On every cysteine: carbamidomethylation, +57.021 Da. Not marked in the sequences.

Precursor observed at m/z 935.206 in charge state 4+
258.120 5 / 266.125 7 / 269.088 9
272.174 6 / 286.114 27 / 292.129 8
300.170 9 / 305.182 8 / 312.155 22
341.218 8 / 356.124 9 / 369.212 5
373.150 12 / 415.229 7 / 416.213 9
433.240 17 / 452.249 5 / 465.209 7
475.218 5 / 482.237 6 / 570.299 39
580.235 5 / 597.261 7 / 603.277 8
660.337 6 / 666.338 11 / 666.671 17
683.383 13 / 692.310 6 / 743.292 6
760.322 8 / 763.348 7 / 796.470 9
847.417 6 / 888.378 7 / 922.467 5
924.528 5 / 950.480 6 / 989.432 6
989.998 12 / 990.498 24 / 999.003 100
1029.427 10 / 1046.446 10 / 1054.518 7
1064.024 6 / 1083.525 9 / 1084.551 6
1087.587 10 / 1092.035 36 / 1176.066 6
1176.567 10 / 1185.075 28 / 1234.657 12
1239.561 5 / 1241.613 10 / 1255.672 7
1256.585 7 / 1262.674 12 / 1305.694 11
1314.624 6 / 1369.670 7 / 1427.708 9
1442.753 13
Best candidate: NGNPVDYQTGPIIWGEPGTNGQHAFYQLIHQGTK, probability 99%
Calculated monoisotopic mass: 3736.8023 Da
Explained intensity: 87%
What each peak is: 999.003: y18(2+), 570.299: y5, 1092.035: y20(2+), 1185.075: y21(2+), 286.114: b3, 990.498: y18-NH3(2+), 312.155: internal PVD, 433.240: y4, 666.671: y18(3+)+i, 1442.753: y12, 683.383: y6, 1234.657: y10, 989.998: y18-H2O(2+), 373.150: internal WGE, 1305.694: y11, 666.338: y18(3+), 1087.587: y9, 1046.446: b10, 1176.567: y21-NH3(2+), 1241.613: y22(2+), 1029.427: b10-NH3, 1083.525: y20-NH3(2+), 269.088: b3-NH3, 416.213: y4-NH3, 300.170: internal IW, 796.470: y7, 292.129: internal YQ, 305.182: y3, 760.322: b7, 603.277: internal PVDYQ, 465.209: b5-NH3, 1369.670: b13, 1054.518: y19-H2O(2+), 415.229: y4-H2O, 266.125: internal QH, 1256.585: b12, 888.378: b8, 597.261: b6, 743.292: b7-NH3, 950.480: y17(2+), 272.174: internal IW-CO, 989.432: b9, 482.237: b5, 1176.066: y21-H2O(2+), 580.235: b6-NH3, 258.120: a3, 924.528: y8, 475.218: internal PVDY, 1239.561: b12-NH3, 369.212: internal TGPI

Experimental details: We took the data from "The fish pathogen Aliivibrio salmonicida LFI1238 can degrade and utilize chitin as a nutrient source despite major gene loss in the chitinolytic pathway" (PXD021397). Biological source: Aliivibrio salmonicida LFI1238. The study tests whether the fish pathogen Aliivibrio salmonicida LFI1238 can degrade and use chitin despite gene decay in its chitinolytic pathway. Proteomics was done on cultures grown on beta-chitin as the sole carbon source, split into supernatant, cell pellet and substrate-bound fractions, to detect the chitinase and lytic polysaccharide monooxygenases. Recorded for this sample: strain: LFI1238; medium: minimal medium with 1% beta-chitin as sole carbon source; time: mid-exponential phase. Proteolytic enzyme: trypsin. Instrument: Q Exactive (fragmentation by HCD).